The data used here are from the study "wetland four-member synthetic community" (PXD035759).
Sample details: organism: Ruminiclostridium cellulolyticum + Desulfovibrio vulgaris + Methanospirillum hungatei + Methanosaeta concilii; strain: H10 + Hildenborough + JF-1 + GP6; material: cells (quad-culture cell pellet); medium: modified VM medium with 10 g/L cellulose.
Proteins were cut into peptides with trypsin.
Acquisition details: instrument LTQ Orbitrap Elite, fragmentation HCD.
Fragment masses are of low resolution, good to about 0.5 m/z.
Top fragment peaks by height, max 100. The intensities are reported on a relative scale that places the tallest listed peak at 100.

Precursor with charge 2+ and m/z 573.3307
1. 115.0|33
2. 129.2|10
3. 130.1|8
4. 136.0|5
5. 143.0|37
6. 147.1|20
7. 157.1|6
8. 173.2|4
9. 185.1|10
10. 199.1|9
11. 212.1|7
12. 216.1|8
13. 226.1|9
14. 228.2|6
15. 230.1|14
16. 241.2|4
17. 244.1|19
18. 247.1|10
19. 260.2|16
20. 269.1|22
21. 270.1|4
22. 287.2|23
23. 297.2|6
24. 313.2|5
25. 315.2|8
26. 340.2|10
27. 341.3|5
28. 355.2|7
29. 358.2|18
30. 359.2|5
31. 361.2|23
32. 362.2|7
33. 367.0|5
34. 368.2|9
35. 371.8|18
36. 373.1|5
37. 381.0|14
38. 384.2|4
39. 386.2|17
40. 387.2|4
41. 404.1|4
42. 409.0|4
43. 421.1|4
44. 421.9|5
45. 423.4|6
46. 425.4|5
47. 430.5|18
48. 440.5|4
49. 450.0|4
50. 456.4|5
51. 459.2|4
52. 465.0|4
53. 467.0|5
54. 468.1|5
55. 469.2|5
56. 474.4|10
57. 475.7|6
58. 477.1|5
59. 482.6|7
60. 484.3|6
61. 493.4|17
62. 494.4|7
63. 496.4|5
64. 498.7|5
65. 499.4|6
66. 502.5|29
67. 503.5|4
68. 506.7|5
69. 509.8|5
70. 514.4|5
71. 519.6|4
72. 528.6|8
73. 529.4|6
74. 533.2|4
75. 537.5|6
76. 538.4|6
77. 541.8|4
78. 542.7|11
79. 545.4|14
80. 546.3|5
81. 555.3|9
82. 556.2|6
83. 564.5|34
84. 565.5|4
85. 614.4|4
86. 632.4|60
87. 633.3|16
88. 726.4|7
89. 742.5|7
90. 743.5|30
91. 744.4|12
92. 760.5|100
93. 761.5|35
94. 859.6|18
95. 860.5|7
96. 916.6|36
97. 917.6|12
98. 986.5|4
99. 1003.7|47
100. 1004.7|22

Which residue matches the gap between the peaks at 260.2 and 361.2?
The gap equals 101.0 and corresponds to threonine (T), which has a residue mass of 101.0.

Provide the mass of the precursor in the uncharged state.
Subtract 1.00728 from the m/z and multiply the result by 2: 1144.647 Da.

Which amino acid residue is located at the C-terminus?
Lysine (K)

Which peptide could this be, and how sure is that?
AASGVQSALTIK
How sure: almost certain
Other contenders: n/a

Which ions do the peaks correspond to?
y7 (760.5) | y6 (632.4) | y10 (1003.7) | b2 (143.0) | y9 (916.6) | y7 isotope (761.5) | parent-H2O^2 (564.5) | a2 (115.0) | y7-NH3 (743.5) | y10^2 (502.5) | y3 (361.2) | b4 (287.2) | y10 isotope (1004.7) | b4-H2O (269.1) | y1 (147.1) | y7-H2O^2 (371.8) | y8^2 (430.5) | y8 (859.6) | a5 (358.2) | b5 (386.2) | y6 isotope (633.3) | y2 (260.2) | y5 (545.4) | y7^2 (381.0) | b3 (230.1) | y9 isotope (917.6) | y7-NH3 isotope (744.4) | y1-H2O (129.2) | y4 (474.4) | b5-H2O (368.2) | b3-H2O (212.1) | y7-H2O (742.5) | y3 isotope (362.2) | y8 isotope (860.5) | b6 (514.4) | y4-H2O (456.4) | y5 isotope (546.3) | y10-NH3 (986.5) | y6-H2O (614.4) | b5 isotope (387.2)

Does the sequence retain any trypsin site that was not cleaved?
Missed sites: 0.

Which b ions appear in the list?
b2, b3, b4, b5 and b6.

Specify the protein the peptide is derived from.
cellulase (Ccel_0428, B8I5Z4, Ruminiclostridium cellulolyticum), residues 593 to 604.